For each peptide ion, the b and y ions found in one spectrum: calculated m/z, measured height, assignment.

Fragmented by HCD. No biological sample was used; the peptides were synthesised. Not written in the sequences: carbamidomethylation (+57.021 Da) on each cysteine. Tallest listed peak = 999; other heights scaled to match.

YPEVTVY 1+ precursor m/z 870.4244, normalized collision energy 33
    [182.081,20] "y1"
    [261.123,410] "b2"
    [281.150,70] "y2"
    [382.197,20] "y3"
    [390.166,999] "b3"
    [489.234,360] "b4"
    [590.282,250] "b5"
    [689.350,110] "b6"
    [707.361,50] "y6"

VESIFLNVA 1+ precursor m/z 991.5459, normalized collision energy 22
    [303.166,20] "y3"
    [316.150,20] "b3"
    [416.250,60] "y4"
    [429.234,40] "b4"
    [563.319,160] "y5"
    [576.303,180] "b5"
    [676.403,40] "y6"
    [689.387,250] "b6"
    [763.435,40] "y7"
    [803.430,320] "b7"
    [902.498,999] "b8"

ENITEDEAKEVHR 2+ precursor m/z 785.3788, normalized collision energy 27
    [175.119,430] "y1"
    [244.093,709] "b2"
    [312.178,340] "y2"
    [357.177,250] "b3"
    [411.246,330] "y3"
    [458.225,150] "b4"
    [492.249,50] "y8^2"
    [540.289,420] "y4"
    [556.770,60] "y9^2"
    [607.294,649] "y10^2"
    [663.836,519] "y11^2"
    [668.384,280] "y5"
    [720.857,300] "y12^2"
    [739.421,360] "y6"
    [868.464,420] "y7"
    [983.490,589] "y8"
    [1112.533,539] "y9"
    [1159.511,150] "b10"
    [1213.581,999] "y10"
    [1258.580,70] "b11"
    [1395.639,250] "b12"

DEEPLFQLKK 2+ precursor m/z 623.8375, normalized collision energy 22
    [147.113,100] "y1"
    [245.077,629] "b2"
    [275.208,60] "y2"
    [374.119,460] "b3"
    [388.292,50] "y3"
    [437.281,320] "y7^2"
    [471.172,30] "b4"
    [501.803,380] "y8^2"
    [516.350,60] "y4"
    [566.324,350] "y9^2"
    [584.256,30] "b5"
    [663.419,90] "y5"
    [731.325,40] "b6"
    [776.503,40] "y6"
    [859.383,40] "b7"
    [873.556,999] "y7"
    [972.467,70] "b8"
    [1002.598,130] "y8"
    [1100.562,20] "b9"

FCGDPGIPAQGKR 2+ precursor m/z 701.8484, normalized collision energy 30
    [175.119,80] "y1"
    [308.106,330] "b2"
    [360.235,40] "y3"
    [365.128,70] "b3"
    [462.275,190] "y9^2"
    [480.155,340] "b4"
    [488.294,20] "y4"
    [548.299,20] "y11^2"
    [559.331,20] "y5"
    [577.208,10] "b5"
    [628.314,70] "y12^2"
    [634.229,50] "b6"
    [656.384,879] "y6"
    [747.313,220] "b7"
    [769.468,30] "y7"
    [826.489,70] "y8"
    [923.542,999] "y9"
    [1038.569,40] "y10"
    [1095.591,200] "y11"
    [1255.621,10] "y12"

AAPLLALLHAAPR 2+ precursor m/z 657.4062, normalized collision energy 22
    [240.134,20] "b3"
    [272.172,90] "y2"
    [343.209,80] "y3"
    [353.218,60] "b4"
    [414.246,80] "y4"
    [466.302,90] "b5"
    [481.301,10] "y9^2"
    [537.340,90] "b6"
    [551.305,180] "y5"
    [586.369,999] "y11^2"
    [621.888,40] "y12^2"
    [650.424,90] "b7"
    [664.389,130] "y6"
    [763.508,80] "b8"
    [777.473,130] "y7"
    [848.510,160] "y8"
    [900.567,70] "b9"
    [961.594,60] "y9"
    [971.604,100] "b10"
    [1042.641,90] "b11"
    [1074.678,10] "y10"

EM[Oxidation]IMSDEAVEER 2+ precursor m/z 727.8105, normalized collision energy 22
    [175.119,40] "y1"
    [277.085,310] "b2"
    [304.162,100] "y2"
    [390.169,240] "b3"
    [433.204,330] "y3"
    [521.210,80] "b4"
    [532.273,160] "y4"
    [533.229,40] "y9^2"
    [589.772,90] "y10^2"
    [603.310,170] "y5"
    [663.289,40] "y11^2"
    [732.352,150] "y6"
    [847.379,290] "y7"
    [923.349,30] "b8"
    [934.411,999] "y8"
    [1022.417,40] "b9"
    [1065.452,699] "y9"
    [1178.536,430] "y10"

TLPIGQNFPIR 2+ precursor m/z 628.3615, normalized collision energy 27
    [175.119,10] "y1"
    [215.139,60] "b2"
    [312.192,10] "b3"
    [385.256,30] "y3"
    [521.296,999] "y9^2"
    [532.324,10] "y4"
    [577.838,10] "y10^2"
    [646.367,20] "y5"
    [774.426,10] "y6"
    [831.447,120] "y7"
    [944.531,20] "y8"
    [1041.584,110] "y9"

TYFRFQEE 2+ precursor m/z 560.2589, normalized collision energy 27
    [148.060,150] "y1"
    [265.118,190] "b2"
    [277.103,40] "y2"
    [486.732,30] "b7^2"
    [568.288,50] "b4"
    [708.331,210] "y5"
    [715.356,60] "b5"
    [843.415,250] "b6"
    [855.400,999] "y6"
    [972.457,120] "b7"
    [1018.463,90] "y7"

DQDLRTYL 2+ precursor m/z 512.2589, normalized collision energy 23
    [132.102,300] "y1"
    [244.093,599] "b2"
    [295.165,120] "y2"
    [359.120,220] "b3"
    [365.180,70] "b6^2"
    [396.213,40] "y3"
    [446.712,150] "b7^2"
    [454.745,50] "y7^2"
    [472.204,30] "b4"
    [552.314,220] "y4"
    [628.305,100] "b5"
    [665.398,240] "y5"
    [729.353,190] "b6"
    [780.425,999] "y6"
    [892.416,260] "b7"

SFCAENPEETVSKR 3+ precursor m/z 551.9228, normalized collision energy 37
    [175.119,317] "y1"
    [235.108,219] "b2"
    [295.685,24] "y5^2"
    [303.214,73] "y2"
    [390.246,292] "y3"
    [395.138,97] "b3"
    [466.175,24] "b4"
    [473.254,634] "y8^2"
    [489.314,195] "y4"
    [530.275,122] "y9^2"
    [590.362,414] "y5"
    [594.796,24] "y10^2"
    [630.315,49] "y11^2"
    [709.261,24] "b6"
    [710.330,49] "y12^2"
    [719.405,585] "y6"
    [848.447,244] "y7"
    [945.500,999] "y8"
    [1059.543,219] "y9"
    [1188.585,122] "y10"